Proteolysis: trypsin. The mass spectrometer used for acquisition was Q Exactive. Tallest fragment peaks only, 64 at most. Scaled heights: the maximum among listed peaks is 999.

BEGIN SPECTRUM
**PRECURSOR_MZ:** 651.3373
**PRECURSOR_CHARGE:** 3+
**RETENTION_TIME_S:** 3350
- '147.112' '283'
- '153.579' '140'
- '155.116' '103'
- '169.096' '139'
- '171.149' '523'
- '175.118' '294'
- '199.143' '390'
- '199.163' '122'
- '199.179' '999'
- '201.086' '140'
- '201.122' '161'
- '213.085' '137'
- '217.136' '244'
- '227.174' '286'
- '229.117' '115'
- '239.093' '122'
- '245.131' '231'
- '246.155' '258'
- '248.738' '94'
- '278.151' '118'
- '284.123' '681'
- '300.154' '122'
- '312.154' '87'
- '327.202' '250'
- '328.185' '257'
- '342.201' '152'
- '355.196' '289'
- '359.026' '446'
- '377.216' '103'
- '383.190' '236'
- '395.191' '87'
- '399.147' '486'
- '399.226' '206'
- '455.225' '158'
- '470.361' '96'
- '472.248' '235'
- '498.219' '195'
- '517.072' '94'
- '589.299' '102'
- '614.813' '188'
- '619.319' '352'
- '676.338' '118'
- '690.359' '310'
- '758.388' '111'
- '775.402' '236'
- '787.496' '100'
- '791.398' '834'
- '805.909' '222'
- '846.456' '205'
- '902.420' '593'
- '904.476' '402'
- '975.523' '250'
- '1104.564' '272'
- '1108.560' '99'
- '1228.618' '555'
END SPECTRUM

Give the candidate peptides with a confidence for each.
* ILDPADVPTKPESPDVMK, probability 99%

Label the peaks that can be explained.
a2 at 199.179, int. DPA at 284.123, y8 at 902.420, y11 at 1228.618, int. DPAD at 399.147, b9-H2O at 904.476, int. KPE at 355.196, b2 at 227.174, y1 at 147.112, int. PTK at 327.202, int. PADV at 383.190, y15++ at 805.909, y11++ at 614.813, b3 at 342.201, y2 at 278.151, y6 at 676.338, y3 at 377.216, y5 at 589.299, int. DVP at 312.154
Probable second peptide in the scan: VVEAITAFPEAR (2+), giving y1 at 175.118, b2 at 199.143, y2 at 246.155, b3 at 328.185, y4 at 472.248, y5 at 619.319, y7 at 791.398, y9 at 975.523, y10 at 1104.564